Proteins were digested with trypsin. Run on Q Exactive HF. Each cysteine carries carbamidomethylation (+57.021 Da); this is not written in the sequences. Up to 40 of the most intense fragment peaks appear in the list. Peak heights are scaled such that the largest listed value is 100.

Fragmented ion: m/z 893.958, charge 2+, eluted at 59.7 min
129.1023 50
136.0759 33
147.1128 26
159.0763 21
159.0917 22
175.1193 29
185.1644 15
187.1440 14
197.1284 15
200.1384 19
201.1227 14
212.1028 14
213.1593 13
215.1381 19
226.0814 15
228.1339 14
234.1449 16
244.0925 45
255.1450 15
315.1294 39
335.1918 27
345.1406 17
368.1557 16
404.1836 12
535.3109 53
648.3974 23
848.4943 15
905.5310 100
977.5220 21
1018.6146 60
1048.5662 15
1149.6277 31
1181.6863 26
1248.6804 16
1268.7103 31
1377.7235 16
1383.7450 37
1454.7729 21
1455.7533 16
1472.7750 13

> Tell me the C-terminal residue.
Lysine, written K.

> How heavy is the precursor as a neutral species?
1785.901 Da, i.e. (m/z − 1.00728) × 2.

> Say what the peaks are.
y1 (147.1128), y2 (234.1449), y3 (335.1918), y5 (535.3109), y6 (648.3974), y8 (848.4943), y9 (905.5310), y10 (1018.6146), y11 (1181.6863), y12 (1268.7103), y13 (1383.7450), y14 (1454.7729), b5 (404.1836), y1-H2O (129.1023), b3-H2O (244.0925), b4-H2O (315.1294), SA internal (159.0763), LT-CO internal (187.1440), LT-H2O internal (197.1284), SL internal (201.1227), LT internal (215.1381), SAAD internal (345.1406), imm(Y) (136.0759)

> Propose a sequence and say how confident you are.
#1 SSSAADSYIGSLISLTSK, 0.99

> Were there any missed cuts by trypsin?
Zero.

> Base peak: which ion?
The peak at m/z 905.5310 belongs to y9, i.e. the last 9 residues (GSLISLTSK), charge 1+.

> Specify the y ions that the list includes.
y1, y2, y3, y5, y6, y8, y9, y10, y11, y12, y13 and y14.

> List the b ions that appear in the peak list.
b5.